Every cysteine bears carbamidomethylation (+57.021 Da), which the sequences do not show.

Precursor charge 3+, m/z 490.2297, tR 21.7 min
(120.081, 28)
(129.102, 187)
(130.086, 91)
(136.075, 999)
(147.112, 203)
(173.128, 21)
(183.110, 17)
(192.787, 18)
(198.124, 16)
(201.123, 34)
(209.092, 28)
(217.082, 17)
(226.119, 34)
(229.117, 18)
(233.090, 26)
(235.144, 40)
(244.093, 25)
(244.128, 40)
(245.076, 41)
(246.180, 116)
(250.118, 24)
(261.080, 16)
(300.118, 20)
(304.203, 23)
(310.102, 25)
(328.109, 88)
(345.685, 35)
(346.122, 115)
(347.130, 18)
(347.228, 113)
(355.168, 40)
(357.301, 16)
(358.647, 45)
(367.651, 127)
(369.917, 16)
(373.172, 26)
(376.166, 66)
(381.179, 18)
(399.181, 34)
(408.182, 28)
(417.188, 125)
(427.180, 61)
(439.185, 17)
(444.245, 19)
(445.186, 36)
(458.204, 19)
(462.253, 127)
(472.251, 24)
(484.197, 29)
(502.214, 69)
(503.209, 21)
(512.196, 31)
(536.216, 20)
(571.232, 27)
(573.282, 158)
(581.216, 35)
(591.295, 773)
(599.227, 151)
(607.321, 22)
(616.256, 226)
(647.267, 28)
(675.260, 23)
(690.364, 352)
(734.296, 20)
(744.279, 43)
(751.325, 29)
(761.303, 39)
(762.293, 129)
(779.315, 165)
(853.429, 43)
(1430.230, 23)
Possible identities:
#1 DKEENYVEDTVK, confident, 99%
Mods: none
Chemical formula: C62H97N15O26
Theoretical neutral mass: 1467.6729 Da
Explained intensity: 77%
Bond coverage: 10 of 11
From protein: K Homology domain-containing protein (vgln-1, Q17832)
Location: 705-716
Taxon: Caenorhabditis elegans
Observed mass: 1467.667 Da
Explained peaks: 129.102 (y1-H2O) | 130.086 (y1-NH3) | 136.075 (immonium Y) | 147.112 (y1) | 173.128 (internal TV-CO) | 201.123 (internal TV) | 217.082 (internal DT) | 226.119 (b2-H2O) | 229.117 (internal VE) | 244.093 (internal EN) | 244.128 (b2) | 245.076 (internal ED) | 246.180 (y2) | 300.118 (b5-NH3(2+)) | 345.685 (y6(2+)) | 346.122 (internal EDT) | 347.228 (y3) | 373.172 (b3) | 444.245 (y4-H2O) | 462.253 (y4) | 484.197 (b4-H2O) | 502.214 (b4) | 573.282 (y5-H2O) | 591.295 (y5) | 599.227 (b5-NH3) | 616.256 (b5) | 690.364 (y6) | 751.325 (a6) | 761.303 (b6-H2O) | 762.293 (b6-NH3) | 779.315 (b6) | 853.429 (y7)

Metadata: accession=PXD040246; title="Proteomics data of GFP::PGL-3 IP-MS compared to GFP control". The material is from Caenorhabditis elegans. Sample details: material: embryos; treatment: heat stress (26 °C); extract: GFP-Trap immunoprecipitation. Digestion was done with trypsin. Acquired on Orbitrap Exploris 480 with HCD.